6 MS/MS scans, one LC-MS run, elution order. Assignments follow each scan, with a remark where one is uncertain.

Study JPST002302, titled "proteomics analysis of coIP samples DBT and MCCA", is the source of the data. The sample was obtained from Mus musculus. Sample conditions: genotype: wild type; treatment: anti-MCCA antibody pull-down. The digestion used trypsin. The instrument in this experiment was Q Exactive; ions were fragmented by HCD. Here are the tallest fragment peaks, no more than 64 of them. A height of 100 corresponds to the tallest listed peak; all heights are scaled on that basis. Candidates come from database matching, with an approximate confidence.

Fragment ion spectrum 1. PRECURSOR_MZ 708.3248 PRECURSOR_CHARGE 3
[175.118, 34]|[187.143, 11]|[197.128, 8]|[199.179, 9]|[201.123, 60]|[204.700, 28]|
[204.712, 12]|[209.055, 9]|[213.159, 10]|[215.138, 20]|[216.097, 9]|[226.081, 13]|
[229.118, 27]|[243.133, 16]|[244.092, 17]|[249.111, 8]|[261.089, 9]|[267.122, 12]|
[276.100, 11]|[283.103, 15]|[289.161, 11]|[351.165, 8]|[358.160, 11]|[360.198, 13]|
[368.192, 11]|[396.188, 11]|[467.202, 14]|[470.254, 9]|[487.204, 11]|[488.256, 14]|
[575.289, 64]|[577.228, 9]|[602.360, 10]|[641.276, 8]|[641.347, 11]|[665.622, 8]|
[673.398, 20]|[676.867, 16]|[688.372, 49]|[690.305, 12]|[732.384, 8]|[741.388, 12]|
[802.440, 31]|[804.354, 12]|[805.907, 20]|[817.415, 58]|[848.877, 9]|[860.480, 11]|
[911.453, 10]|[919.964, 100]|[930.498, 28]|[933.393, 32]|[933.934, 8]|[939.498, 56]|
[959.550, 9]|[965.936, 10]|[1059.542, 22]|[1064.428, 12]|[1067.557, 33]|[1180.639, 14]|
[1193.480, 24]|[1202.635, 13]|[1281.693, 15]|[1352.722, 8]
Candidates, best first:
* KM(+15.99)EGDLNEMEIQ(+0.98)LSQANR 0.99
Calculated monoisotopic mass: 2121.9671 Da
Error: -6.8 ppm
Neutral mass: 2121.953 Da
Peak labels:
[175.118, 34] = y1|[187.143, 11] = ?|[197.128, 8] = ?|[199.179, 9] = ?|[201.123, 60] = ?|[204.700, 28] = ?|
[204.712, 12] = ?|[209.055, 9] = ?|[213.159, 10] = ?|[215.138, 20] = ?|[216.097, 9] = ?|[226.081, 13] = ?|
[229.118, 27] = ?|[243.133, 16] = ?|[244.092, 17] = ?|[249.111, 8] = ?|[261.089, 9] = ?|[267.122, 12] = ?|
[276.100, 11] = ?|[283.103, 15] = ?|[289.161, 11] = y2|[351.165, 8] = ?|[358.160, 11] = ?|[360.198, 13] = y3|
[368.192, 11] = ?|[396.188, 11] = ?|[467.202, 14] = b8^2|[470.254, 9] = ?|[487.204, 11] = ?|[488.256, 14] = y4|
[575.289, 64] = y5|[577.228, 9] = b5|[602.360, 10] = ?|[641.276, 8] = ?|[641.347, 11] = ?|[665.622, 8] = ?|
[673.398, 20] = ?|[676.867, 16] = ?|[688.372, 49] = y6|[690.305, 12] = b6|[732.384, 8] = ?|[741.388, 12] = ?|
[802.440, 31] = ?|[804.354, 12] = b7|[805.907, 20] = ?|[817.415, 58] = y7|[848.877, 9] = ?|[860.480, 11] = ?|
[911.453, 10] = ?|[919.964, 100] = ?|[930.498, 28] = y8|[933.393, 32] = b8|[933.934, 8] = ?|[939.498, 56] = ?|
[959.550, 9] = ?|[965.936, 10] = ?|[1059.542, 22] = y9|[1064.428, 12] = b9|[1067.557, 33] = ?|[1180.639, 14] = ?|
[1193.480, 24] = b10|[1202.635, 13] = ?|[1281.693, 15] = ?|[1352.722, 8] = ?

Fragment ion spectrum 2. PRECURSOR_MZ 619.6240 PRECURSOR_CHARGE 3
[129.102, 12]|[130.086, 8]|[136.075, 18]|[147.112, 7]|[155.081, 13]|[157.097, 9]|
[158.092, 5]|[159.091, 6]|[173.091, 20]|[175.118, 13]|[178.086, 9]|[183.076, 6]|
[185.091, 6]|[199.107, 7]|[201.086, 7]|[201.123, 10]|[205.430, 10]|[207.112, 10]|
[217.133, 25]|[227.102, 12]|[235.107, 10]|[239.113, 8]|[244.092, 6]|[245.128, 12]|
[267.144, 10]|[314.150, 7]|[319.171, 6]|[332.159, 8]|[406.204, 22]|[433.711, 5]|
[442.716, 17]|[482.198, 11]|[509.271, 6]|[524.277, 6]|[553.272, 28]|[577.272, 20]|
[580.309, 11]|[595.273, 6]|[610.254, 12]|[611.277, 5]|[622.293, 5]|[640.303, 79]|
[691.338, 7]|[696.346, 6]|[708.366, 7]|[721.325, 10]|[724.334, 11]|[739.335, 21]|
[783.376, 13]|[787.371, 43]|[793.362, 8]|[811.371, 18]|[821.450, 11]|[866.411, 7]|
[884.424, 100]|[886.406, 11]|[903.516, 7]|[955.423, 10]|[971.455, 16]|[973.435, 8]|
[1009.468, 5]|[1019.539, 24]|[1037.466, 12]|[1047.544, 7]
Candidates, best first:
* LH(+15.99)TQDQFSPFSFSSGR 0.75
Neutral mass: 1855.850 Da
Peak labels:
[129.102, 12] = ?|[130.086, 8] = ?|[136.075, 18] = ?|[147.112, 7] = ?|[155.081, 13] = ?|[157.097, 9] = int(SP-CO)|
[158.092, 5] = y1-NH3|[159.091, 6] = ?|[173.091, 20] = ?|[175.118, 13] = y1|[178.086, 9] = ?|[183.076, 6] = ?|
[185.091, 6] = int(SP)|[199.107, 7] = ?|[201.086, 7] = ?|[201.123, 10] = ?|[205.430, 10] = ?|[207.112, 10] = int(FS-CO)|
[217.133, 25] = int(PF-CO)|[227.102, 12] = ?|[235.107, 10] = int(FS)|[239.113, 8] = ?|[244.092, 6] = int(QD)|[245.128, 12] = int(PF)|
[267.144, 10] = b2|[314.150, 7] = int(FSP-H2O)|[319.171, 6] = y3|[332.159, 8] = int(FSP)|[406.204, 22] = y4|[433.711, 5] = y8-H2O^2|
[442.716, 17] = y8^2|[482.198, 11] = ?|[509.271, 6] = ?|[524.277, 6] = ?|[553.272, 28] = y5|[577.272, 20] = ?|
[580.309, 11] = ?|[595.273, 6] = ?|[610.254, 12] = ?|[611.277, 5] = b5|[622.293, 5] = y6-H2O|[640.303, 79] = y6|
[691.338, 7] = ?|[696.346, 6] = ?|[708.366, 7] = ?|[721.325, 10] = b6-H2O|[724.334, 11] = ?|[739.335, 21] = b6|
[783.376, 13] = ?|[787.371, 43] = y7|[793.362, 8] = ?|[811.371, 18] = ?|[821.450, 11] = ?|[866.411, 7] = y8-H2O|
[884.424, 100] = y8|[886.406, 11] = b7|[903.516, 7] = ?|[955.423, 10] = b8-H2O|[971.455, 16] = y9|[973.435, 8] = b8|
[1009.468, 5] = ?|[1019.539, 24] = ?|[1037.466, 12] = ?|[1047.544, 7] = ?

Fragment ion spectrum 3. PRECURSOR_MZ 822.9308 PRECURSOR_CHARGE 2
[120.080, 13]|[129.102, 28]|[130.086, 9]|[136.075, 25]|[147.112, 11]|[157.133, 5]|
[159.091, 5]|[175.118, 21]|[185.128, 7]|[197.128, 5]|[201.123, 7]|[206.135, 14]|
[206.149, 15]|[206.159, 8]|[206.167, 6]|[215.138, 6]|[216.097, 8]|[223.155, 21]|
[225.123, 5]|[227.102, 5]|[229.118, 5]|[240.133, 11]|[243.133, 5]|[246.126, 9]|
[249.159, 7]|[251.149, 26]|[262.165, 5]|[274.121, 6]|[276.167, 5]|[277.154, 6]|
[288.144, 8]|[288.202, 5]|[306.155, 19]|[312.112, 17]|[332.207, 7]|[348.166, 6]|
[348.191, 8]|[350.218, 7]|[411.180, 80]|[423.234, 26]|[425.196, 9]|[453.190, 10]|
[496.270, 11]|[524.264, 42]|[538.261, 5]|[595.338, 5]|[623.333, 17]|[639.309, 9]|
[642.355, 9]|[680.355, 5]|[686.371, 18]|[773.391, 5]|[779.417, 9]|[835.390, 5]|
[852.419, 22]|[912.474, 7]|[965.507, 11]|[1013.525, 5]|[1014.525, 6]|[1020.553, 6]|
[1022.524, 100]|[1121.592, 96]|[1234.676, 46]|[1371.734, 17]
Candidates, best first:
* VC(+71.04)HLVGINVTDFTR 0.90
Calculated monoisotopic mass: 1643.8454 Da
Error: +1.0 ppm
Neutral mass: 1643.847 Da
Peak labels:
[120.080, 13] = Imm-F|[129.102, 28] = ?|[130.086, 9] = ?|[136.075, 25] = ?|[147.112, 11] = ?|[157.133, 5] = ?|
[159.091, 5] = ?|[175.118, 21] = y1|[185.128, 7] = ?|[197.128, 5] = ?|[201.123, 7] = int(VT)|[206.135, 14] = ?|
[206.149, 15] = ?|[206.159, 8] = ?|[206.167, 6] = ?|[215.138, 6] = ?|[216.097, 8] = ?|[223.155, 21] = int(HL-CO)|
[225.123, 5] = ?|[227.102, 5] = ?|[229.118, 5] = ?|[240.133, 11] = ?|[243.133, 5] = ?|[246.126, 9] = a2|
[249.159, 7] = ?|[251.149, 26] = int(HL)|[262.165, 5] = ?|[274.121, 6] = b2|[276.167, 5] = y2|[277.154, 6] = ?|
[288.144, 8] = ?|[288.202, 5] = ?|[306.155, 19] = ?|[312.112, 17] = int(C(+71.04)H)|[332.207, 7] = ?|[348.166, 6] = ?|
[348.191, 8] = ?|[350.218, 7] = int(HLV)|[411.180, 80] = b3|[423.234, 26] = y3|[425.196, 9] = int(C(+71.04)HL)|[453.190, 10] = ?|
[496.270, 11] = a4|[524.264, 42] = b4|[538.261, 5] = y4|[595.338, 5] = a5|[623.333, 17] = b5|[639.309, 9] = y5|
[642.355, 9] = ?|[680.355, 5] = b6|[686.371, 18] = y12^2|[773.391, 5] = y13^2|[779.417, 9] = ?|[835.390, 5] = y7-NH3|
[852.419, 22] = y7|[912.474, 7] = ?|[965.507, 11] = y8|[1013.525, 5] = ?|[1014.525, 6] = ?|[1020.553, 6] = ?|
[1022.524, 100] = y9|[1121.592, 96] = y10|[1234.676, 46] = y11|[1371.734, 17] = y12

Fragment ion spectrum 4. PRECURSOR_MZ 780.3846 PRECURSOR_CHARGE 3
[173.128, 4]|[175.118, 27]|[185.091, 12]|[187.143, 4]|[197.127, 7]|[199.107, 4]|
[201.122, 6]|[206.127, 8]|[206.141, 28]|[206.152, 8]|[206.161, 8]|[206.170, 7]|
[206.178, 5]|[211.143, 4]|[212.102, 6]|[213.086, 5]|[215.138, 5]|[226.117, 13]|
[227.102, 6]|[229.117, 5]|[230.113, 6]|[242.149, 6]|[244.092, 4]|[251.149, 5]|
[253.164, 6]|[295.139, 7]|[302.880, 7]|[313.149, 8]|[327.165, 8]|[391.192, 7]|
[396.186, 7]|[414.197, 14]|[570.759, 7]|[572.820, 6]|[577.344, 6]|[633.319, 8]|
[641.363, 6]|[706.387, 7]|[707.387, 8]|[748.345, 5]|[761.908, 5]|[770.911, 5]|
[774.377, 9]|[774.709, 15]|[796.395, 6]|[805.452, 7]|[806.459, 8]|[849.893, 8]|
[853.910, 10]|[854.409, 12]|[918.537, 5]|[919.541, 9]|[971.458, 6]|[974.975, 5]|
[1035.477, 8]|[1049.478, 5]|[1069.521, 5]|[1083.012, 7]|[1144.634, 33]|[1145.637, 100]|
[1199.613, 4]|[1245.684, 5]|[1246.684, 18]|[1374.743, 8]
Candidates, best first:
* IRELETQISELQEDLESER with a sodium ion in place of a proton (+21.982 Da) (unlocalised) 0.40
Neutral mass: 2338.132 Da
Peak labels:
[173.128, 4] = ?|[175.118, 27] = y1|[185.091, 12] = ?|[187.143, 4] = ?|[197.127, 7] = ?|[199.107, 4] = ?|
[201.122, 6] = ?|[206.127, 8] = ?|[206.141, 28] = ?|[206.152, 8] = ?|[206.161, 8] = ?|[206.170, 7] = ?|
[206.178, 5] = ?|[211.143, 4] = ?|[212.102, 6] = ?|[213.086, 5] = ?|[215.138, 5] = ?|[226.117, 13] = ?|
[227.102, 6] = ?|[229.117, 5] = ?|[230.113, 6] = ?|[242.149, 6] = ?|[244.092, 4] = ?|[251.149, 5] = ?|
[253.164, 6] = b2-NH3|[295.139, 7] = ?|[302.880, 7] = ?|[313.149, 8] = ?|[327.165, 8] = ?|[391.192, 7] = y3|
[396.186, 7] = ?|[414.197, 14] = ?|[570.759, 7] = y9^2|[572.820, 6] = ?|[577.344, 6] = ?|[633.319, 8] = y5|
[641.363, 6] = b5|[706.387, 7] = ?|[707.387, 8] = ?|[748.345, 5] = y6|[761.908, 5] = ?|[770.911, 5] = ?|
[774.377, 9] = p-H2O^3|[774.709, 15] = p-NH3^3|[796.395, 6] = b13^2|[805.452, 7] = ?|[806.459, 8] = ?|[849.893, 8] = y14^2|
[853.910, 10] = b14^2|[854.409, 12] = b14^2 M+1|[918.537, 5] = ?|[919.541, 9] = ?|[971.458, 6] = ?|[974.975, 5] = b16^2|
[1035.477, 8] = y17^2|[1049.478, 5] = ?|[1069.521, 5] = ?|[1083.012, 7] = b18^2|[1144.634, 33] = ?|[1145.637, 100] = ?|
[1199.613, 4] = b10|[1245.684, 5] = ?|[1246.684, 18] = ?|[1374.743, 8] = ?

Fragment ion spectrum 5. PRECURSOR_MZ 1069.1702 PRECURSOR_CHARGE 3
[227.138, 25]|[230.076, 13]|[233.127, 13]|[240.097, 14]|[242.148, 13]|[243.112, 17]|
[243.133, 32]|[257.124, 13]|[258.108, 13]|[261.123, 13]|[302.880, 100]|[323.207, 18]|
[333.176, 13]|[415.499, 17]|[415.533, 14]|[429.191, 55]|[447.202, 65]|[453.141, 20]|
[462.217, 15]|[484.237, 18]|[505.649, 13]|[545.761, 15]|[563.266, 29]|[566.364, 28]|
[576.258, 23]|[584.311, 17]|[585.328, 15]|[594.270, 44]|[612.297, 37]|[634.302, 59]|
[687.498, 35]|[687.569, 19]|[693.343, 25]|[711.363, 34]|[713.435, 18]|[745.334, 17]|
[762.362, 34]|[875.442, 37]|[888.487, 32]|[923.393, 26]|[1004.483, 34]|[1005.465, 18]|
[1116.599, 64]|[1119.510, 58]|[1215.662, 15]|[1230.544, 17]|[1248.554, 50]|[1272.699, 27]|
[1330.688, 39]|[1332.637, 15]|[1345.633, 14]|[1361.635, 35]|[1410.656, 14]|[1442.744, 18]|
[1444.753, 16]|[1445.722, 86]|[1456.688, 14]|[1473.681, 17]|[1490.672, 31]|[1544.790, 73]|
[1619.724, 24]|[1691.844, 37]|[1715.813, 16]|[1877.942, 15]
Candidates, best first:
* (+42.01)-ALEQQVEEM(+15.99)KTQLEELEDELQATEDAK 0.80
Neutral mass: 3204.489 Da
Peak labels:
[227.138, 25] = b2|[230.076, 13] = ?|[233.127, 13] = ?|[240.097, 14] = ?|[242.148, 13] = ?|[243.112, 17] = ?|
[243.133, 32] = ?|[257.124, 13] = ?|[258.108, 13] = ?|[261.123, 13] = ?|[302.880, 100] = ?|[323.207, 18] = ?|
[333.176, 13] = y3|[415.499, 17] = ?|[415.533, 14] = ?|[429.191, 55] = ?|[447.202, 65] = ?|[453.141, 20] = ?|
[462.217, 15] = y4|[484.237, 18] = b4|[505.649, 13] = ?|[545.761, 15] = ?|[563.266, 29] = y5|[566.364, 28] = ?|
[576.258, 23] = ?|[584.311, 17] = ?|[585.328, 15] = ?|[594.270, 44] = ?|[612.297, 37] = b5|[634.302, 59] = y6|
[687.498, 35] = ?|[687.569, 19] = ?|[693.343, 25] = ?|[711.363, 34] = b6|[713.435, 18] = ?|[745.334, 17] = y7-NH3|
[762.362, 34] = y7|[875.442, 37] = y8|[888.487, 32] = ?|[923.393, 26] = ?|[1004.483, 34] = y9|[1005.465, 18] = ?|
[1116.599, 64] = ?|[1119.510, 58] = y10|[1215.662, 15] = ?|[1230.544, 17] = y11-H2O|[1248.554, 50] = y11|[1272.699, 27] = ?|
[1330.688, 39] = ?|[1332.637, 15] = ?|[1345.633, 14] = b11|[1361.635, 35] = y12|[1410.656, 14] = ?|[1442.744, 18] = ?|
[1444.753, 16] = ?|[1445.722, 86] = ?|[1456.688, 14] = ?|[1473.681, 17] = b12|[1490.672, 31] = y13|[1544.790, 73] = ?|
[1619.724, 24] = y14|[1691.844, 37] = ?|[1715.813, 16] = b14|[1877.942, 15] = ?

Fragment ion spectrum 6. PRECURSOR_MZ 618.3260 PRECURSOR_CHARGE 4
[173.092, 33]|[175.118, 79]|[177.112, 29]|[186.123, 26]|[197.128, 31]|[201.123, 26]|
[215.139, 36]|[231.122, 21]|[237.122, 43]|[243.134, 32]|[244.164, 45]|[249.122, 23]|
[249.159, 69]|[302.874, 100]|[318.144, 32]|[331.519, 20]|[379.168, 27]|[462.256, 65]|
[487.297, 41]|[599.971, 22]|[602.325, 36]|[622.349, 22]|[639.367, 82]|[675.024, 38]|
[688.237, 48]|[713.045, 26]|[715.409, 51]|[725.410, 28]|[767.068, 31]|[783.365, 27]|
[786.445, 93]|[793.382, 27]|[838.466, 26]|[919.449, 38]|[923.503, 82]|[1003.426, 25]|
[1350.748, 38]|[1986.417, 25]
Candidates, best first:
* ATYLNSFSHVGTGIVHAIN(+0.98)NVVR 0.90
Calculated monoisotopic mass: 2469.2765 Da
Error: -0.6 ppm
Neutral mass: 2469.275 Da
Peak labels:
[173.092, 33] = b2|[175.118, 79] = y1|[177.112, 29] = ?|[186.123, 26] = ?|[197.128, 31] = ?|[201.123, 26] = ?|
[215.139, 36] = ?|[231.122, 21] = ?|[237.122, 43] = ?|[243.134, 32] = ?|[244.164, 45] = ?|[249.122, 23] = ?|
[249.159, 69] = ?|[302.874, 100] = ?|[318.144, 32] = b3-H2O|[331.519, 20] = ?|[379.168, 27] = ?|[462.256, 65] = y8^2|
[487.297, 41] = y4|[599.971, 22] = ?|[602.325, 36] = y5|[622.349, 22] = ?|[639.367, 82] = ?|[675.024, 38] = ?|
[688.237, 48] = ?|[713.045, 26] = ?|[715.409, 51] = y6|[725.410, 28] = y14^2|[767.068, 31] = ?|[783.365, 27] = ?|
[786.445, 93] = y7|[793.382, 27] = ?|[838.466, 26] = ?|[919.449, 38] = ?|[923.503, 82] = y8|[1003.426, 25] = ?|
[1350.748, 38] = y13|[1986.417, 25] = ?